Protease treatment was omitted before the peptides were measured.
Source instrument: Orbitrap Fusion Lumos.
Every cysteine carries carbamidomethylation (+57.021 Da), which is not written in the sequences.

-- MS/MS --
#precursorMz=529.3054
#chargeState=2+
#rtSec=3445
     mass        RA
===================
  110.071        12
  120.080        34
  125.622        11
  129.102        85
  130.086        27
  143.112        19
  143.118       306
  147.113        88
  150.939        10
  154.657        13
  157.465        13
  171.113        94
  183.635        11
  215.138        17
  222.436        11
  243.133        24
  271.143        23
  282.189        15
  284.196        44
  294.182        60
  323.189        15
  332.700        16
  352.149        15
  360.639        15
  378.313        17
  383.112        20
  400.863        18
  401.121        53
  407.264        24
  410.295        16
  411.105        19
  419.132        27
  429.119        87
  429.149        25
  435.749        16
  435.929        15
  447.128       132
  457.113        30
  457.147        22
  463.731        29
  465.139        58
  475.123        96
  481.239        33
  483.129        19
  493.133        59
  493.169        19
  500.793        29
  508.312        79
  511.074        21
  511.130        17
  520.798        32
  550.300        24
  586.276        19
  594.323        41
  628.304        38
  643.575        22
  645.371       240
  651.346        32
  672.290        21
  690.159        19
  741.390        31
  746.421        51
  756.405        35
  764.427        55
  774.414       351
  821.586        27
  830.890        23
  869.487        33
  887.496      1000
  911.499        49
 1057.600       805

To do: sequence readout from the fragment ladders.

Charge 2+ and m/z 529.3054 put the neutral mass of the precursor at 1056.596 Da.

y ladder, read from the C-terminal end, beginning with water plus a proton (19.018):
y1 147.113: +128.095 = K
y2 294.182: +147.069 = F
y3 407.264: +113.082 = L/I
y4 508.312: +101.048 = T
y5 645.371: +137.059 = H
y6 774.414: +129.043 = E
y7 887.496: +113.082 = L/I
End of the y ladder to MH+: 170.11 = a gap consistent with A + V, or G + L/I

b series | from N-terminus | start H+ (1.007):
b2 171.113: +170.106 = a gap consistent with A + V, or G + L/I
b3 284.196: +113.083 = L/I
b5 550.300: +266.104 = a gap consistent with E + H
b6 651.346: +101.046 = T
b7 764.427: +113.081 = L/I
b8 911.499: +147.072 = F
Gap from the last b ion to MH+ - H2O: 128.09 = K

Result: [gap 170.106]LEHTLFK, incomplete where a mass is shown. Mass does not tell L from I, so L stands for either.

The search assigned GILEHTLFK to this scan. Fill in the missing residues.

The gap of 170.106 is GI, calculated 170.106.
Its calculated mass is 1056.597 Da, and the precursor gives 1056.596.

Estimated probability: 0.99
Peak annotations:
m/z 110.071: H immonium
m/z 120.080: F immonium
m/z 129.102: y1-H2O
m/z 130.086: y1-NH3
m/z 143.118: a2
m/z 147.113: y1
m/z 171.113: b2
m/z 215.138: int TL
m/z 243.133: int LE
m/z 284.196: b3
m/z 294.182: y2
m/z 323.189: y5 2+
m/z 407.264: y3
m/z 481.239: int LEHT
m/z 500.793: y8 2+
m/z 508.312: y4
m/z 550.300: b5
m/z 645.371: y5
m/z 651.346: b6
m/z 746.421: b7-H2O
m/z 756.405: y6-H2O
m/z 764.427: b7
m/z 774.414: y6
m/z 869.487: y7-H2O
m/z 887.496: y7
m/z 911.499: b8
m/z 1057.600: p